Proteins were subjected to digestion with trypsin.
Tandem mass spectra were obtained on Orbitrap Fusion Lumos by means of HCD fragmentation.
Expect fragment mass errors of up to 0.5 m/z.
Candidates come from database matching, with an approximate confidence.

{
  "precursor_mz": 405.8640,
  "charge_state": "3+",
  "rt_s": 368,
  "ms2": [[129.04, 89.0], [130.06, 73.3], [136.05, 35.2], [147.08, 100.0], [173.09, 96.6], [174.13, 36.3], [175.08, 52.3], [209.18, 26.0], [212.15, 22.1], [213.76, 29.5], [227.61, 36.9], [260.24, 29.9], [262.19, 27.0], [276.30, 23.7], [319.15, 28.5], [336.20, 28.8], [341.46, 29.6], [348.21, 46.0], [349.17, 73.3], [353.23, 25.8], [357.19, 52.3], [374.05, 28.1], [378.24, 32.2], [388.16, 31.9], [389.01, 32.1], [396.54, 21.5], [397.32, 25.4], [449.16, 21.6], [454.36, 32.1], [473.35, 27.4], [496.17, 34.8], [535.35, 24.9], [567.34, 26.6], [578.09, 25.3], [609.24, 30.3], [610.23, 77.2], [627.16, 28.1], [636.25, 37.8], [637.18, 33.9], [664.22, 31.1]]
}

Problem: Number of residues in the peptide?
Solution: Peptide length = 12 residues.

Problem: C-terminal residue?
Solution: Lysine, K.

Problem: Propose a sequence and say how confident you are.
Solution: {"HVVC[+57.0215]AAETGSGK": "firm, 99%"}

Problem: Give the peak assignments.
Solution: 147.08 = y1, 348.21 = y4, 449.16 = y5, 578.09 = y6, 336.20 = b3, 496.17 = b4, 567.34 = b5, 535.35 = b11^2, 129.04 = y1-H2O, 209.18 = a2

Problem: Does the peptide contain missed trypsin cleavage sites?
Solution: No missed sites.

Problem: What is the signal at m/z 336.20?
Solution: Ion b3 is the peak at m/z 336.20: the first 3 residues (HVV), charge 1+.

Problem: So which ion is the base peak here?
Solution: At m/z 147.08: y1, corresponding to the last residue (K), charge 1+.